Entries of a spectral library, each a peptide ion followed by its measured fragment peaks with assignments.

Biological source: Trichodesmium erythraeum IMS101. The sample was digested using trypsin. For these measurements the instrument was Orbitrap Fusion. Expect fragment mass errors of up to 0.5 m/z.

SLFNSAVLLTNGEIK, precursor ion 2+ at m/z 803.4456
136.1 32
147.0 30 y1
158.1 100
159.1 29
173.1 50 a2
175.1 41
183.2 70
185.1 38
199.2 32
201.1 64 b2
209.1 35
211.2 43
227.1 47
228.2 30
258.1 29
310.2 38
326.2 44
341.2 28
355.1 34
386.2 29
413.2 28
439.3 49
452.2 28
479.2 31
480.2 28
487.2 36
513.3 30
531.3 39 b5-18
555.2 29
560.3 34 y5
569.2 36
584.3 45
585.3 30
586.2 28
603.2 37 b6-17
630.3 39
644.3 49
651.3 28
661.3 86 y6
684.3 30
684.9 29
707.6 31
708.0 29
774.4 45 y7
806.3 43
817.2 28
823.1 44
826.4 70
827.3 43
865.0 38
870.5 43
887.4 84 y8
888.5 44 y8+i
889.6 40
941.4 47
976.4 28
986.5 65 y9
987.6 37 y9+i
1054.5 48
1056.5 30
1057.5 32 y10
1167.5 42
1168.6 39
1493.7 32
P(correct): 0.99

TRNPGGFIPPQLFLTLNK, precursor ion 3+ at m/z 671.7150
187.2 19
199.2 12
226.1 20
227.1 15
261.1 22 y2
311.2 16
323.2 24
344.1 13 a3
345.1 13
357.2 19 y3-17
374.2 12 y3
436.2 15
475.2 19 y4
514.3 13
534.2 12
540.3 13
583.3 35 b6 or b11^2
584.3 13
585.8 37
586.3 45 y10^2
586.8 23
588.3 18 y5
590.3 15
597.3 13
601.3 14
634.9 15
661.4 14
696.4 23
697.4 14
702.3 42 a7
703.3 23
705.9 15
711.3 16
712.3 21 b7-18
713.4 13
714.4 21
730.3 91 b7
731.3 64
732.4 15
735.3 17 y6
736.4 12
755.4 16
758.2 13
779.4 19
780.0 24
780.4 31
785.3 14
798.5 12
815.4 100 a8
816.4 72
817.4 19
827.4 14
828.5 22
843.5 63 b8
844.4 36 b8+i
845.4 20
848.5 15 y7
878.5 16 y16^2
1073.6 15 y9
1074.6 30
1153.5 15
1170.6 25 y10
1171.6 32
1172.6 14
P(correct): 0.99